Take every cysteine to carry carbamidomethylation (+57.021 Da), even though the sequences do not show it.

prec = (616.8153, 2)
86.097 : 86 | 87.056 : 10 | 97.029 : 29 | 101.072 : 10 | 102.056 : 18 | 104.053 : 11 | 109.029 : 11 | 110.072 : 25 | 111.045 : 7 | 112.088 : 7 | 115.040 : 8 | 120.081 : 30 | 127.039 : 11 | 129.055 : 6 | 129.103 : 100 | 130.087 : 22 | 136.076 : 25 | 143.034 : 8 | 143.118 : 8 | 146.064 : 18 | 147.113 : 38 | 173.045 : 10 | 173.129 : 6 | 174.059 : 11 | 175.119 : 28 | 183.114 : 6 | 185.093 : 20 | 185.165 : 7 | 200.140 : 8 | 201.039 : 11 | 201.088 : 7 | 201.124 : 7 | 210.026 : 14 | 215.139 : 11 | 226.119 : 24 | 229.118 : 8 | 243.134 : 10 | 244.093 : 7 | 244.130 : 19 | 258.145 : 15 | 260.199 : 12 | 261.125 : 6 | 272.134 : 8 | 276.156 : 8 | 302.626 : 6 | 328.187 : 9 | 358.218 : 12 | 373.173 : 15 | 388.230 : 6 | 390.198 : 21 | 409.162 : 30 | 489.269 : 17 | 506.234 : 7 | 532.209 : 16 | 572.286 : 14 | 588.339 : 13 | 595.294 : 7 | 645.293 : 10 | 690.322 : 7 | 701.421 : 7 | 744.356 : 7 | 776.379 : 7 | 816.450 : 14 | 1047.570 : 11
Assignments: 147.113 (y1 +K) | 276.156 (y2 +E) | 390.198 (y3 +N) | 489.269 (y4 +V) | 588.339 (y5 +V) | 701.421 (y6 +I) | 816.450 (y7 +D) | 174.059 (b1 +[Acetyl]-M) | 532.209 (b4 +DKD) | 645.293 (b5 +I) | 744.356 (b6 +V) | 129.103 (y1-H2O) | 130.087 (y1-NH3) | 258.145 (y2-H2O) | 373.173 (y3-NH3) | 146.064 (a1) | 328.187 (int DIV) | 86.097 (imm(L/I)) | 87.056 (imm(N)) | 102.056 (imm(E)) | 104.053 (imm(M))
Candidate: [Acetyl]-MDKDIVVNEK [high, 99%]
PTMs: acetylation on the N-terminus | Chemical formula: C52H89N13O19S | Monoisotopic mass: 1231.6118 Da | Precursor mass error: +3.4 ppm | Explained intensity: 47% | Backbone bonds with an ion: 8 of 9 | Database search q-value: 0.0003 | Source protein: Nuclear migration protein nudC (PF3D7_1336800, Q8IDW4) | Position in protein: 1-10 | Species: Plasmodium falciparum | Precursor neutral mass: 1231.616 Da

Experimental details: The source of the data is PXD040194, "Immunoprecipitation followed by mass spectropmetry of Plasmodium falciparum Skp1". Sampled organism(s): Plasmodium falciparum 3D7. Peptides were produced with trypsin as the protease. Note that the data were acquired on Q Exactive HF with HCD fragmentation.